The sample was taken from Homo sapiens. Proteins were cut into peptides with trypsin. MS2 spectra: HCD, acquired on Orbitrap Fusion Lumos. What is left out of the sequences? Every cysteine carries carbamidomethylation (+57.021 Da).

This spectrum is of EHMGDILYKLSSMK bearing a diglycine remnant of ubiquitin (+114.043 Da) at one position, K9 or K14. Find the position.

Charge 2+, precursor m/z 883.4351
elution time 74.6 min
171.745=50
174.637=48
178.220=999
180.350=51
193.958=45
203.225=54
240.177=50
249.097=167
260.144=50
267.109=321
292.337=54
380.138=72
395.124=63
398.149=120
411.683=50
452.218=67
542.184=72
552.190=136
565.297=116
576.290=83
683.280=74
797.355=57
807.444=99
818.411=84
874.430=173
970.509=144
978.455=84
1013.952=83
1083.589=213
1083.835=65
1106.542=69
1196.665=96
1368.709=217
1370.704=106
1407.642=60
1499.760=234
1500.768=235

On the basis of y4 at 452.218 and y5 at 565.297, the site that fits is K9, not K14. The modification is assigned to K9: EHMGDILYK[+114.0429]LSSMK.

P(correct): 99%
Ions assigned: y4 452.218 | y5 565.297 | y6 807.444 | y7 970.509 | y8 1083.589 | y9 1196.665 | y11 1368.709 | y12 1499.760 | b2 267.109 | b3 398.149 | b6 683.280 | y2-H2O 260.144 | b2-H2O 249.097 | b3-H2O 380.138 | b5-H2O 552.190 | precursor-H2O(2+) 874.430 | y12 M+1 1500.768